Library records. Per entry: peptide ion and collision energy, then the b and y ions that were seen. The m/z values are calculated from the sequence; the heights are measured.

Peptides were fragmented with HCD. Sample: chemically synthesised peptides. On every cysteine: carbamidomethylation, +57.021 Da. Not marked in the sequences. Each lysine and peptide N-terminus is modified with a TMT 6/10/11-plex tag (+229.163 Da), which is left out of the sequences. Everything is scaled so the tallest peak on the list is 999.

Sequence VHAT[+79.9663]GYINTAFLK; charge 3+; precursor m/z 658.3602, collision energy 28
    329.239 Th, 50 <b1>
    376.276 Th, 599 <y1>
    388.189 Th, 80 <b5^2>
    466.298 Th, 40 <b2>
    469.720 Th, 470 <b6^2>
    489.360 Th, 529 <y2>
    526.262 Th, 160 <b7^2>
    537.335 Th, 40 <b3>
    583.284 Th, 370 <b8^2>
    633.808 Th, 210 <b9^2>
    636.428 Th, 999 <y3>
    669.326 Th, 70 <b10^2>
    707.465 Th, 410 <y4>
    808.513 Th, 220 <y5>
    922.556 Th, 230 <y6>
    938.433 Th, 120 <b6>
    1035.640 Th, 50 <y7>
    1051.517 Th, 70 <b7>

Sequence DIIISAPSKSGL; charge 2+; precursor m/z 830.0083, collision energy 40
    345.197 Th, 999 <b1>
    458.281 Th, 789 <b2>
    571.365 Th, 649 <b3>
    601.371 Th, 20 <y10^2>
    633.413 Th, 70 <y4>
    684.449 Th, 240 <b4>
    692.434 Th, 30 <b9^2>
    720.445 Th, 60 <y5>
    735.950 Th, 10 <b10^2>
    771.481 Th, 210 <b5>
    817.498 Th, 460 <y6>
    842.518 Th, 90 <b6>
    888.535 Th, 120 <y7>
    975.567 Th, 170 <y8>
    1088.651 Th, 100 <y9>
    1201.735 Th, 40 <y10>
    1314.819 Th, 20 <y11>

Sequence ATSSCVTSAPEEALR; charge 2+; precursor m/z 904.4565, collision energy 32
    175.119 Th, 819 <y1>
    288.203 Th, 60 <y2>
    301.207 Th, 899 <b1>
    359.240 Th, 539 <y3>
    402.255 Th, 519 <b2>
    488.283 Th, 549 <y4>
    489.287 Th, 400 <b3>
    576.319 Th, 300 <b4>
    714.378 Th, 639 <y6>
    785.415 Th, 260 <y7>
    835.418 Th, 500 <b6>
    936.466 Th, 410 <b7>
    973.495 Th, 669 <y9>
    1023.498 Th, 500 <b8>
    1072.563 Th, 300 <y10>
    1094.535 Th, 999 <b9>
    1232.594 Th, 300 <y11>
    1319.626 Th, 380 <y12>
    1320.630 Th, 410 <b11>
    1406.658 Th, 509 <y13>
    1449.673 Th, 260 <b12>
    1507.706 Th, 749 <y14>
    1520.710 Th, 150 <b13>
    1633.794 Th, 260 <b14>

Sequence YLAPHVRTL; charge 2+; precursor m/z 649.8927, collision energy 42
    132.102 Th, 30 <y1>
    233.150 Th, 50 <y2>
    389.251 Th, 70 <y3>
    393.234 Th, 460 <b1>
    406.237 Th, 240 <b5^2>
    455.771 Th, 40 <b6^2>
    488.319 Th, 90 <y4>
    506.318 Th, 380 <b2>
    533.822 Th, 40 <b7^2>
    577.355 Th, 999 <b3>
    674.407 Th, 130 <b4>
    722.431 Th, 220 <y6>
    793.468 Th, 200 <y7>
    811.466 Th, 90 <b5>
    906.552 Th, 130 <y8>
    910.535 Th, 40 <b6>

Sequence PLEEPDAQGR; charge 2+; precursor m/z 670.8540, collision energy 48
    175.119 Th, 330 <y1>
    232.140 Th, 130 <y2>
    327.223 Th, 40 <b1>
    360.199 Th, 80 <y3>
    431.236 Th, 999 <y4>
    440.307 Th, 240 <b2>
    451.204 Th, 10 <y8^2>
    546.263 Th, 30 <y5>
    569.350 Th, 330 <b3>
    643.316 Th, 270 <y6>
    698.392 Th, 230 <b4>
    772.358 Th, 60 <y7>
    795.445 Th, 10 <b5>
    901.401 Th, 30 <y8>
    910.472 Th, 130 <b6>
    981.509 Th, 10 <b7>
    1014.485 Th, 10 <y9>

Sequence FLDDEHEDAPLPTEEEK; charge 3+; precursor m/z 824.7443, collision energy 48
    376.276 Th, 250 <y1>
    377.239 Th, 280 <b1>
    490.323 Th, 140 <b2>
    493.743 Th, 170 <b6^2>
    505.318 Th, 160 <y2>
    558.264 Th, 100 <b7^2>
    605.350 Th, 350 <b3>
    615.777 Th, 240 <b8^2>
    634.361 Th, 130 <y3>
    651.296 Th, 20 <b9^2>
    720.377 Th, 999 <b4>
    763.404 Th, 80 <y4>
    849.419 Th, 699 <b5>
    864.451 Th, 100 <y5>
    961.504 Th, 130 <y6>
    986.478 Th, 30 <b6>
    1115.521 Th, 10 <b7>
    1230.548 Th, 30 <b8>

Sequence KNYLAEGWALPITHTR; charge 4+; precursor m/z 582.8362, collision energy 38
    175.119 Th, 230 <y1>
    207.116 Th, 10 <y3^2>
    257.640 Th, 10 <y4^2>
    276.167 Th, 40 <y2>
    294.218 Th, 60 <b1^2>
    351.239 Th, 20 <b2^2>
    362.709 Th, 210 <y6^2>
    413.226 Th, 70 <y3>
    432.771 Th, 70 <b3^2>
    489.313 Th, 210 <b4^2>
    514.273 Th, 320 <y4>
    524.831 Th, 210 <b5^2>
    587.428 Th, 30 <b1>
    589.353 Th, 360 <b6^2>
    617.863 Th, 999 <b7^2>
    627.357 Th, 150 <y5>
    710.903 Th, 350 <b8^2>
    724.410 Th, 969 <y6>
    746.422 Th, 360 <b9^2>
    802.964 Th, 20 <b10^2>
    837.494 Th, 40 <y7>
    864.534 Th, 10 <b3>
    908.531 Th, 30 <y8>
    977.618 Th, 20 <b4>
    1048.656 Th, 10 <b5>
    1177.698 Th, 10 <b6>
    1234.720 Th, 50 <b7>

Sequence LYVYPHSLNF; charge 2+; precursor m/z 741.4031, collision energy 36
    166.086 Th, 10 <y1>
    280.129 Th, 30 <y2>
    343.254 Th, 80 <b1>
    501.784 Th, 190 <b6^2>
    506.318 Th, 190 <b2>
    545.300 Th, 160 <b7^2>
    601.842 Th, 20 <b8^2>
    605.386 Th, 609 <b3>
    617.304 Th, 20 <y5>
    658.864 Th, 30 <b9^2>
    714.357 Th, 30 <y6>
    768.449 Th, 999 <b4>
    865.502 Th, 40 <b5>
    1002.561 Th, 30 <b6>

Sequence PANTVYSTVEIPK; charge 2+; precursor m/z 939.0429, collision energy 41
    327.223 Th, 10 <b1>
    376.276 Th, 240 <y1>
    398.260 Th, 160 <b2>
    473.328 Th, 999 <y2>
    512.303 Th, 220 <b3>
    586.413 Th, 60 <y3>
    613.351 Th, 310 <b4>
    712.419 Th, 280 <b5>
    715.455 Th, 30 <y4>
    875.482 Th, 110 <b6>
    962.514 Th, 80 <b7>
    1063.562 Th, 60 <b8>
    1162.631 Th, 30 <b9>
    1291.673 Th, 70 <b10>